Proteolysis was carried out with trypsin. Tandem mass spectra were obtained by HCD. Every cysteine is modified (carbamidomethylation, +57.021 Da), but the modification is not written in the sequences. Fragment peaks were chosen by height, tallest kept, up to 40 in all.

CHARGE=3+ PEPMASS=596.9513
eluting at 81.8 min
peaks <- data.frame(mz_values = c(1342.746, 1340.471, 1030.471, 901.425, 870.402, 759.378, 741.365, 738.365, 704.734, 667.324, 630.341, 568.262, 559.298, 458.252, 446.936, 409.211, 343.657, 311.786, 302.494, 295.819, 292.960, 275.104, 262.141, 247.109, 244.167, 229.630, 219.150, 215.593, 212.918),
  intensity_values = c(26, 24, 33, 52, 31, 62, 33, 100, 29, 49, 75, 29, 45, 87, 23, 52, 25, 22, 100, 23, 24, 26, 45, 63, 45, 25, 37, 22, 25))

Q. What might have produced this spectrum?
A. AMLHDVAYEEATPWR
Est. probability: 99%

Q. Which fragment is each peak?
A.
  229.630 y3++
  458.252 y3
  559.298 y4
  568.262 b5
  630.341 y5
  667.324 b6
  738.365 b7
  741.365 y6-H2O
  759.378 y6
  870.402 y7-H2O
  901.425 b8
  1030.471 b9

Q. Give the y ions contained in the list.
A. y3, y4, y5 and y6.

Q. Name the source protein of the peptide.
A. Olfactomedin-like protein 2B (OLFML2B, Q68BL8), residues 599 to 613.

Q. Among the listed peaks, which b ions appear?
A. b5, b6, b7, b8 and b9.

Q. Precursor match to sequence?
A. The m/z calculates to 596.9506, so the error is +1.1 ppm.